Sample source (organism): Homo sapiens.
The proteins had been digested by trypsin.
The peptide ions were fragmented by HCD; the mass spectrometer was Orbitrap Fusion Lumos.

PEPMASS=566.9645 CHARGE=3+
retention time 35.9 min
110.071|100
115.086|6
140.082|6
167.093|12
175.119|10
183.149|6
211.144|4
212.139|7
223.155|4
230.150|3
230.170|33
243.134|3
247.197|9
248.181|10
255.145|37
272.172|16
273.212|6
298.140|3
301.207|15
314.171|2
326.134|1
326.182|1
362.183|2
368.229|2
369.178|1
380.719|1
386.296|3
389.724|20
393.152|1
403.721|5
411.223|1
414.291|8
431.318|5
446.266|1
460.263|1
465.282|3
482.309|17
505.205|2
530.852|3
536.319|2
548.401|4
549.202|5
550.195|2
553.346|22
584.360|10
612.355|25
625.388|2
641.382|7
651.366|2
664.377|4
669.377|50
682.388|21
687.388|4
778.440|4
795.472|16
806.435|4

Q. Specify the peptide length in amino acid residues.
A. It contains 13 residues.

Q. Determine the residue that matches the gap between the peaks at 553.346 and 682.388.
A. Gap of 129.042 observed, consistent with residue mass 129.043 for glutamate (E).

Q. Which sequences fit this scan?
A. {"[TMT6plex]-AIS[Phospho]EGHLEAPLPR": 0.99}

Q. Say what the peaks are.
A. 110.071 immonium H, 175.119 y1, 183.149 PL-CO internal, 211.144 PL internal, 230.170 whole tag, 243.134 LE internal, 255.145 y2-NH3, 272.172 y2, 273.212 a1, 298.140 EAP internal, 301.207 b1, 314.171 LEA internal, 368.229 y3-NH3, 386.296 a2, 389.724 y7-NH3(2+), 403.721 b6-H3PO4(2+), 411.223 LEAP internal, 414.291 b2, 460.263 b7-H3PO4(2+), 465.282 y4-NH3, 482.309 y4, 536.319 y5-NH3, 553.346 y5, 612.355 b4-H3PO4, 664.377 y6-H2O, 669.377 b5-H3PO4, 682.388 y6, 778.440 y7-NH3, 795.472 y7, 806.435 b6-H3PO4

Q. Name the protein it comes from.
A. Trafficking regulator of GLUT4 1 (TRARG1, Q8IXB3), residues 64 to 76.